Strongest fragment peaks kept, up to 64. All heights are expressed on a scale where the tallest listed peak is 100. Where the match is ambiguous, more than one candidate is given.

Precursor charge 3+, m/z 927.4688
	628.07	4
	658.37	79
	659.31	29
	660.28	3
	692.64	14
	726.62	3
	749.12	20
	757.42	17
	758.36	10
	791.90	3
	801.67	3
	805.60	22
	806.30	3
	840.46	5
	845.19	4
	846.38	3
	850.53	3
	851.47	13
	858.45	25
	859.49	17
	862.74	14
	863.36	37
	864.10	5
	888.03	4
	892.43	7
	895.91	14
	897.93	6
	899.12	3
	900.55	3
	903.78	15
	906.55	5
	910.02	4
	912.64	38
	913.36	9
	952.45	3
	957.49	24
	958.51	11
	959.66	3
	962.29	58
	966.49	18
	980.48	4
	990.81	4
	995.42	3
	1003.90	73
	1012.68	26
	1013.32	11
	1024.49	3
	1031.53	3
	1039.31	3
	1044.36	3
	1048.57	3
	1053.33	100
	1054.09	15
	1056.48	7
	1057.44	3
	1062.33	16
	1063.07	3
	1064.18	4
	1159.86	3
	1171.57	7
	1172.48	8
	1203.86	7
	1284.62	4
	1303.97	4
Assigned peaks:
658.37,y6
962.29,b15++
912.64,b14++
863.36,b13++
659.31,y6 isotope
1012.68,b16++
858.45,y8
957.49,y9
805.60,b12++
749.12,b11++
757.42,y7
859.49,y8 isotope
1062.33,b17++
692.64,b10++
958.51,y9 isotope
758.36,y7 isotope
1171.57,y11
1056.48,y10
840.46,y8-H2O
1284.62,y12
1057.44,y10 isotope
995.42,b6
Ranking:
* (+229.16)-QHNEEQSGDELLDVVTVPSGELR [99%]
Calculated mass: 2779.3827 Da
Precursor error: +0.7 ppm
Bond coverage: 9 of 22
Source protein: Fanconi anemia group I protein (FANCI, Q9NVI1)
Taxon: Homo sapiens
Precursor neutral mass: 2779.385 Da
Residues the ladder does not order: Q1-Q6, S7-E10, P18-R23

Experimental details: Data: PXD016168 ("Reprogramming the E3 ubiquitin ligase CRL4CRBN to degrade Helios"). Taxon: Homo sapiens. Sample conditions: run type: fraction series; strain: Jurkat; material: cells; health: T-cell acute lymphoblastic leukemia cell line; time: 4 hours; tmt channels: vehicle (DMSO) x3, ALV1 1 µM, ALV2 1 µM; fraction: 6. Digested with trypsin. Instrument = Orbitrap Fusion Lumos; fragmentation = CID. Low-resolution MS/MS; allow 0.5 m/z on fragment masses.